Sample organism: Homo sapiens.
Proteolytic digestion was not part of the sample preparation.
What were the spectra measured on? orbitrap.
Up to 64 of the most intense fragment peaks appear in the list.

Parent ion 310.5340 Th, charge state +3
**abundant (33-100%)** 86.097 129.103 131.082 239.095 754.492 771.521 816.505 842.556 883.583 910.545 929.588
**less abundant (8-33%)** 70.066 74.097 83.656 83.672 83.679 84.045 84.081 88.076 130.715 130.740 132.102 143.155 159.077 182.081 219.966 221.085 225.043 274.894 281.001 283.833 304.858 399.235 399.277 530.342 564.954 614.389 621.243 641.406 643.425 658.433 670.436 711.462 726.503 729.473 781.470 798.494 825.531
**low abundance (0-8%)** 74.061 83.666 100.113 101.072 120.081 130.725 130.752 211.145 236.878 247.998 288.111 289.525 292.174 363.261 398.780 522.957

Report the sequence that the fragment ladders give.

The precursor m/z of 310.5340 at charge 3+ translates to a neutral mass of 928.580 Da.

We read the y series from the C-terminus, starting from water plus a proton (19.018):
y1 132.102: +113.084 = L/I
y 643.425: +511.323 = a gap of unknown composition
y 771.521: +128.096 = K
y 842.556: +71.035 = A
Whole peptide (MH+) minus the last y ion: 87.03 = S

b ladder, starting at 1.007 for a proton, read from the N-terminus:
b2 159.077: +158.070 = a mass that would fit A + S, or G + T
b 670.436: +511.359 = a gap of unknown composition
b 798.494: +128.058 = Q
Delta mass, final b ion to full peptide (MH+ minus water): 113.08 = L/I

From b 670.436, y 643.425 and the neutral mass: 383.27 = a gap of unknown composition

Sequence with mass gaps: SAK[383.27 Da]QL. L is written for L/I.

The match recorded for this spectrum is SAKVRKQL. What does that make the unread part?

VRK accounts for the 383.27 gap (calc. 383.264).
Peptide mass: 928.582 Da (calculated).

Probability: 0.95
Assigned peaks: imm(Q-NH3) (84.05), imm(K-NH3) (84.08), imm(L/I) (86.10), imm(Q) (101.07), a2 (131.08), y1 (132.10), b2 (159.08), parent-NH3+++ (304.86), y5 (643.43), b6 (670.44), y6-NH3 (754.49), y6 (771.52), b7-NH3 (781.47), b7 (798.49), y7-NH3 (825.53), y7 (842.56), parent (929.59)